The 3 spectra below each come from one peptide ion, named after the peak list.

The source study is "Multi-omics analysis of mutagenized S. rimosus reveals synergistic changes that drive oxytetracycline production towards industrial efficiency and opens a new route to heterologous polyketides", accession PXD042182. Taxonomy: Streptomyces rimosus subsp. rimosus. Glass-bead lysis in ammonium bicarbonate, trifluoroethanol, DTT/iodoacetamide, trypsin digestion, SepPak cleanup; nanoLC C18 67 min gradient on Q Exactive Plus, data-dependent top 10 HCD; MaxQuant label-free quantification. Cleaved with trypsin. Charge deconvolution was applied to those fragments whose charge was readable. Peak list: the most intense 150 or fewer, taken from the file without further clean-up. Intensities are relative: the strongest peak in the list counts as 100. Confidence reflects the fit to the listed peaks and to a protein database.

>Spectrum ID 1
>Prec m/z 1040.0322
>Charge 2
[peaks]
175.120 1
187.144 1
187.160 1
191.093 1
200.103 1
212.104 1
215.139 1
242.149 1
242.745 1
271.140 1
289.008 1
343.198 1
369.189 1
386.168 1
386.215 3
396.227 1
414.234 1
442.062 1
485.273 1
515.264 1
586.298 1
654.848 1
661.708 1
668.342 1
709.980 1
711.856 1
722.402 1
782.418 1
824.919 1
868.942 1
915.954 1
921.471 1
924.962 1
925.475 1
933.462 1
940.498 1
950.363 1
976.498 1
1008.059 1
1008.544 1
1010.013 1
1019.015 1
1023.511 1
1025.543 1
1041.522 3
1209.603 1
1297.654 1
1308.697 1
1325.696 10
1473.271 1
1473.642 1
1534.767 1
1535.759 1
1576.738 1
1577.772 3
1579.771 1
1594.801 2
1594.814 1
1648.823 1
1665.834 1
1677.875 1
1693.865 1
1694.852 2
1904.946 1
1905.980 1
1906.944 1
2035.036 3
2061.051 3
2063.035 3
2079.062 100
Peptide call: TIQAAPGDVNSSRPVAEPNR - probable, 90%
Precursor mass error: -0.3 ppm; Matched intensity: 85%; Cleavages seen: 11 of 19; Measured neutral mass: 2078.050 Da
Peak annotations:
2079.06 → parent
1325.70 → y12
386.22 → y3
1577.77 → y15-NH3
1594.80 → y15
175.12 → y1
1693.87 → b17
782.42 → y7
414.23 → b4
343.20 → b3
1665.83 → y16
1297.65 → b13
187.14 → a2
369.19 → y3-NH3
215.14 → b2
1904.95 → b19
485.27 → b5
1209.60 → y11-NH3
586.30 → y5
711.86 → y13-H2O 2+
668.34 → y6-NH3
515.26 → y4
1025.54 → y9
868.94 → y17 2+
1648.82 → y16-NH3
396.23 → b4-H2O

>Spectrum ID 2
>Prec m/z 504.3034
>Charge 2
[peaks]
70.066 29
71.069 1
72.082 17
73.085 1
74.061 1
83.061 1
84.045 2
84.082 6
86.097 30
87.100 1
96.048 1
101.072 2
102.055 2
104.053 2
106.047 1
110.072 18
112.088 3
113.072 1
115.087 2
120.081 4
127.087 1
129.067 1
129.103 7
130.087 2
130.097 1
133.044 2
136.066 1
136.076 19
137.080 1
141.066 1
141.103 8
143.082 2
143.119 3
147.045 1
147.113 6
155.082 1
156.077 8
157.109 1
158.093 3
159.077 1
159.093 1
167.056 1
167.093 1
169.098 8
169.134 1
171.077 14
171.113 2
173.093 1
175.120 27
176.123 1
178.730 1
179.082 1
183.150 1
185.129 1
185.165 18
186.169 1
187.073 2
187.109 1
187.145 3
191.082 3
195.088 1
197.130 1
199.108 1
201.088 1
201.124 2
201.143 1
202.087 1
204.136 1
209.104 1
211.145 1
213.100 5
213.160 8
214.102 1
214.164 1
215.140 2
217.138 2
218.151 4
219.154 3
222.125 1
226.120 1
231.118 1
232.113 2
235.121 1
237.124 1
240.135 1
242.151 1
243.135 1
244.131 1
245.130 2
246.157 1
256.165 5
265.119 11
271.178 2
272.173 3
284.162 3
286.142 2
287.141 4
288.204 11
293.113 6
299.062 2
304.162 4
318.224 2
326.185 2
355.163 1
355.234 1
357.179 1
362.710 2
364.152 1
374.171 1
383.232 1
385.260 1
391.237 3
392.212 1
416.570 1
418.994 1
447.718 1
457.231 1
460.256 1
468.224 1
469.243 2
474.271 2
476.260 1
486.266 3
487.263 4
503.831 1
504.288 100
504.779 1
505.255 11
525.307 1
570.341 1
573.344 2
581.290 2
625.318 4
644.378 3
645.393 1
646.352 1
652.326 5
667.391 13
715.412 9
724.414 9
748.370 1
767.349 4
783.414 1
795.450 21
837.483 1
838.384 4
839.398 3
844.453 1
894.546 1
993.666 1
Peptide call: LVAGPGQLPR - secure, 99%
Precursor mass error: -0.1 ppm; Matched intensity: 32%; Cleavages seen: 7 of 9; Measured neutral mass: 1006.592 Da
Peak annotations:
86.10 → L/I immonium
70.07 → P immonium
175.12 → y1
795.45 → y8
185.17 → a2
72.08 → V immonium
667.39 → y6
724.41 → y7
213.16 → b2
158.09 → y1-NH3
112.09 → R-NH3 immonium
272.17 → y2
101.07 → Q immonium
84.05 → Q-NH3 immonium
362.71 → y7 2+
226.12 → internal-AGP
186.17 → a2 isotope
87.10 → L/I immonium isotope
385.26 → y3
176.12 → y1 isotope
71.07 → P immonium isotope
214.16 → b2 isotope
570.34 → y5
73.09 → V immonium isotope
157.11 → y1-H2O

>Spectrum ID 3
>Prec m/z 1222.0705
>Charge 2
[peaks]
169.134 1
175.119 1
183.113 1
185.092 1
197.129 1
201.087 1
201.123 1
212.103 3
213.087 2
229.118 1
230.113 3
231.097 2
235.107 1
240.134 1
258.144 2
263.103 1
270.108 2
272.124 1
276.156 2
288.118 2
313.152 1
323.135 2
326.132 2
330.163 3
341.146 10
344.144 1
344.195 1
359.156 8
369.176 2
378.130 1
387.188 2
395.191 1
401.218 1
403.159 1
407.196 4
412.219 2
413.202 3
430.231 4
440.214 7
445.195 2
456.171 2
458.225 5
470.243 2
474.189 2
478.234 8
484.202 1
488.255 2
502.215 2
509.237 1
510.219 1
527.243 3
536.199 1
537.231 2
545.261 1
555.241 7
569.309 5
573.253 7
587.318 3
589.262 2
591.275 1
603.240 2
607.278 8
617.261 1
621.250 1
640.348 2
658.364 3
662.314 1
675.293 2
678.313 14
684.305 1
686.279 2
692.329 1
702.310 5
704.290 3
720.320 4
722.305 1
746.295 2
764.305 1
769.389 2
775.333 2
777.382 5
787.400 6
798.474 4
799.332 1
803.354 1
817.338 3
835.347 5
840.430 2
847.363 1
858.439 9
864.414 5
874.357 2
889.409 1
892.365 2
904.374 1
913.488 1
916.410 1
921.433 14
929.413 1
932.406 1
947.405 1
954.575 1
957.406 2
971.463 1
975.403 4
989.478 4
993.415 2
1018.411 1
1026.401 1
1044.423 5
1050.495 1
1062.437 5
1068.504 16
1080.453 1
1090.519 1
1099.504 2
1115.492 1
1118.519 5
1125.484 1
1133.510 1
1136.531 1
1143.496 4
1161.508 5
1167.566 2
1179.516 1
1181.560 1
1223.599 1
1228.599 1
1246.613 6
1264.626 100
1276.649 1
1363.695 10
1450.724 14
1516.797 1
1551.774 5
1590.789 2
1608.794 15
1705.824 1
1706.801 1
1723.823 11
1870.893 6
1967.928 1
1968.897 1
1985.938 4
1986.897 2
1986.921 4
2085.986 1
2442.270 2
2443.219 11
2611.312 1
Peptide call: AGTEVDFDGTSVPVFGSVAEAMEK - secure, 99%
Precursor mass error: +0.2 ppm; Matched intensity: 70%; Cleavages seen: 20 of 23; Measured neutral mass: 2442.126 Da
Peak annotations:
1264.63 → y12
1068.50 → y10
1608.79 → y16
921.43 → y9
1450.72 → y14
678.31 → y6
1723.82 → y17
1363.70 → y13
341.15 → b4-H2O
478.23 → y4
607.28 → y5
359.16 → b4
573.25 → b6
440.21 → b5-H2O
555.24 → b6-H2O
1870.89 → y18
1246.61 → y12-H2O
835.35 → b8
1062.44 → b11-H2O
1161.51 → b12-H2O
864.41 → y8
1551.77 → y15
458.23 → b5
702.31 → b7-H2O
777.38 → y7
407.20 → y3
430.23 → a5
720.32 → b7
975.40 → b10-H2O
212.10 → b3-H2O
817.34 → b8-H2O
587.32 → internal-PVFGSV
230.11 → b3
387.19 → internal-GTEV
993.42 → b10
231.10 → internal-TE
589.26 → y5-H2O
1167.57 → y11
276.16 → y2
445.20 → internal-TEVD
213.09 → internal-TE-H2O
258.14 → y2-H2O
892.37 → b9
288.12 → internal-GTE
874.36 → b9-H2O
1590.79 → y16-H2O
270.11 → internal-GTE-H2O
344.20 → internal-PVF
1080.45 → b11
263.10 → internal-DF
344.14 → internal-EVD
1968.90 → y19-NH3
545.26 → a6
401.22 → internal-PVFG
1706.80 → y17-NH3
1179.52 → b12
378.13 → internal-DFD
197.13 → internal-VP
272.12 → internal-AEA
692.33 → a7
169.13 → internal-VP-CO
201.09 → internal-AE
201.12 → internal-EV-CO
1050.50 → y10-H2O
229.12 → internal-EV
1705.82 → y17-H2O
235.11 → internal-DF-CO